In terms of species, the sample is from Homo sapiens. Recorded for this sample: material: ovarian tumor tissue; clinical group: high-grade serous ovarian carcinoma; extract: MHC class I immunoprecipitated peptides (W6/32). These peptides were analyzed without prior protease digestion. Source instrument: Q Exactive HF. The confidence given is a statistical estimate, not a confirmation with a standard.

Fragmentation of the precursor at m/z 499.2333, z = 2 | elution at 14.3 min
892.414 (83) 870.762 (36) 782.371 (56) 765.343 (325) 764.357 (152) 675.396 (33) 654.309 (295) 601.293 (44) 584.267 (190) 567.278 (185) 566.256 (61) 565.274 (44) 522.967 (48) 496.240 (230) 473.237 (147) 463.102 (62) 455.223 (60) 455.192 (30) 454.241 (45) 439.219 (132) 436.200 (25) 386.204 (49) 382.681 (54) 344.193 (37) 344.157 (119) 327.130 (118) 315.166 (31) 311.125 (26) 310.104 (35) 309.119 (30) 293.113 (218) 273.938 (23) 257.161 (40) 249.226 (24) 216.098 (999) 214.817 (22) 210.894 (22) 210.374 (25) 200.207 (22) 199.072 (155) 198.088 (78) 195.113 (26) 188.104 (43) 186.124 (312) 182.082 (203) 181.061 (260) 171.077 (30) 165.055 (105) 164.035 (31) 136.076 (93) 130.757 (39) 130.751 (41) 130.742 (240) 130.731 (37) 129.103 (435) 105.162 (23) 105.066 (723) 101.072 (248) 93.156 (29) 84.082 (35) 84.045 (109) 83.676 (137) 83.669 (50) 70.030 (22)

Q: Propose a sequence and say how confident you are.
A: SQQSAGKEY
Confidence: firm, 99%

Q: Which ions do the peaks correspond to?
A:
84.045	imm E-H2O
84.082	imm K-NH3
101.072	imm Q
136.076	imm Y
182.082	y1
186.124	int(GK)
188.104	a2
198.088	b2-H2O
199.072	b2-NH3
216.098	b2
257.161	int(AGK)
293.113	y2-H2O
311.125	y2
315.166	int(GKE)
327.130	b3-NH3
344.157	b3
344.193	int(SAGK)
382.681	y7-H2O++
386.204	int(AGKE)
439.219	y3
496.240	y4
567.278	y5
654.309	y6
764.357	y7-H2O
765.343	y7-NH3
782.371	y7
892.414	y8-H2O

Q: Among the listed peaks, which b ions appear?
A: b2 and b3.

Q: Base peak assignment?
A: For m/z 216.098, the assignment is b2: the first 2 residues (SQ), charge 1+.

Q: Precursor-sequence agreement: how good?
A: m/z (calc) = 499.2329; error = +0.8 ppm.

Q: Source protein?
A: H/ACA ribonucleoprotein complex subunit DKC1 (DKC1, O60832), residues 145 to 153.